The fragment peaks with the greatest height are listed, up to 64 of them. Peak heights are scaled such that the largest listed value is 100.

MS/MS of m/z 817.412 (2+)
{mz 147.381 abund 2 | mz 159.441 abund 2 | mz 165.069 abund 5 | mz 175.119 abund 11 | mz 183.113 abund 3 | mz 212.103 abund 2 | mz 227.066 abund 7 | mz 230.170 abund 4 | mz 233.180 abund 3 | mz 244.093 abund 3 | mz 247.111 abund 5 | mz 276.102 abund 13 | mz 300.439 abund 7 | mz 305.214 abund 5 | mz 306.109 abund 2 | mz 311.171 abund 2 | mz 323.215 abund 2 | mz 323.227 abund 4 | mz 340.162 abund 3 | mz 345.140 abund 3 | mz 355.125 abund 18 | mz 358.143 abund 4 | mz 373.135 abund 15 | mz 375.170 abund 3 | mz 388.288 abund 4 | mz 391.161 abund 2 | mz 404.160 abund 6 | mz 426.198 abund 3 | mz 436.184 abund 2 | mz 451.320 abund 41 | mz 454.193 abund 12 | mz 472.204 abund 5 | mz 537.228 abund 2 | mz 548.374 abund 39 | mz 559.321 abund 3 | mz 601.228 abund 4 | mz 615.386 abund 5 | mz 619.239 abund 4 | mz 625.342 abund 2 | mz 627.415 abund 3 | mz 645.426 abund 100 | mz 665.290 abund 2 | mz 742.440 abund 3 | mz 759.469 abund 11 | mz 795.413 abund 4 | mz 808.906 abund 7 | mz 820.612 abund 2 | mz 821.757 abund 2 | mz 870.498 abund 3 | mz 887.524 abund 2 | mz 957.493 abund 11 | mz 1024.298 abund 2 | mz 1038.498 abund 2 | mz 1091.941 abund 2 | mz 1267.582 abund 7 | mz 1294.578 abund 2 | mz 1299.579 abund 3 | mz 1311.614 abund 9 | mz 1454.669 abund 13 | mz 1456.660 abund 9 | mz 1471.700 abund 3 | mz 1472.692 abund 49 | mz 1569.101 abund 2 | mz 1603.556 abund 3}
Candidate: EDQVM[Oxidation]QQNPPK[TMTpro]
Probability correct: 99%
Elemental formula: C62[13C]7H113N17[15N]2O24S
Cleavages seen: 8 of 10
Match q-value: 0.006
Protein: Myosin-7 (MYH7, P12883)
Protein's organism: Homo sapiens
Precursor neutral mass: 1632.809 Da
Order not fixed by the main ion series: E1-Q3
Fragment matches: [(212.103, "internal NP"), (227.066, "b2-H2O"), (244.093, "internal DQ"), (247.111, "internal VM[Oxidation]"), (276.102, "internal M[Oxidation]Q"), (305.214, "intact tag"), (340.162, "internal QNP"), (345.140, "a3"), (355.125, "b3-H2O"), (373.135, "b3"), (375.170, "internal QVM[Oxidation]"), (404.160, "internal M[Oxidation]QQ"), (451.320, "y1"), (454.193, "b4-H2O"), (472.204, "b4"), (548.374, "y2"), (601.228, "b5-H2O"), (619.239, "b5"), (627.415, "y3-H2O"), (645.426, "y3"), (742.440, "y4-NH3"), (759.469, "y4"), (808.906, "precursor-NH3++"), (870.498, "y5-NH3"), (887.524, "y5")]

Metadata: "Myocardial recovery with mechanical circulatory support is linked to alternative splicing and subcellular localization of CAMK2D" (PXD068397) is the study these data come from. The biological material was derived from Homo sapiens. Enzyme: trypsin. Acquired on Q Exactive HF-X. Where isotope peaks gave a fragment's charge, it was converted to its singly charged m/z.